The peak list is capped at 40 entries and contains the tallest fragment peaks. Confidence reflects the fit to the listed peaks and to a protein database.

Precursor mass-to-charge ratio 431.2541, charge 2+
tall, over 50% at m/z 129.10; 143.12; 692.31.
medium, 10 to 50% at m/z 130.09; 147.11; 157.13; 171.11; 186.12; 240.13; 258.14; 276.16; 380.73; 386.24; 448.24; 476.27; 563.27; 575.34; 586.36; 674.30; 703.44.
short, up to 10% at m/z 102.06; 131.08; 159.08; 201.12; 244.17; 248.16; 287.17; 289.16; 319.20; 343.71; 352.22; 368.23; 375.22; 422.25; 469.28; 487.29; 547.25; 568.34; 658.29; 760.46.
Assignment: TGKVTVEK
Certainty: 0.99
Not ruled out: none
Formula: C37H68N10O13 | Precursor mass error: -3.6 ppm | Share of listed intensity explained: 60% | Protein match: Plectin (PLEC, Q15149) | Position in protein: 3413-3420 | Order not shown by the fragments: none
Peak identities: 147.11 y1 | 276.16 y2 | 375.22 y3 | 476.27 y4 | 575.34 y5 | 703.44 y6 | 352.22 y6²⁺ | 760.46 y7 | 380.73 y7²⁺ | 159.08 b2 | 287.17 b3 | 386.24 b4 | 487.29 b5 | 586.36 b6 | 129.10 y1-H2O | 130.09 y1-NH3 | 258.14 y2-H2O | 343.71 y6-NH3²⁺ | 368.23 b4-H2O | 469.28 b5-H2O | 568.34 b6-H2O | 131.08 a2 | 422.25 precursor-H2O²⁺ | 186.12 internal GK | 201.12 internal VT | 102.06 E immonium

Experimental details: This one is from Homo sapiens. Conditions of this sample: material: cell line; strain: PEO4. Digestion protease: trypsin. Fragmented using HCD.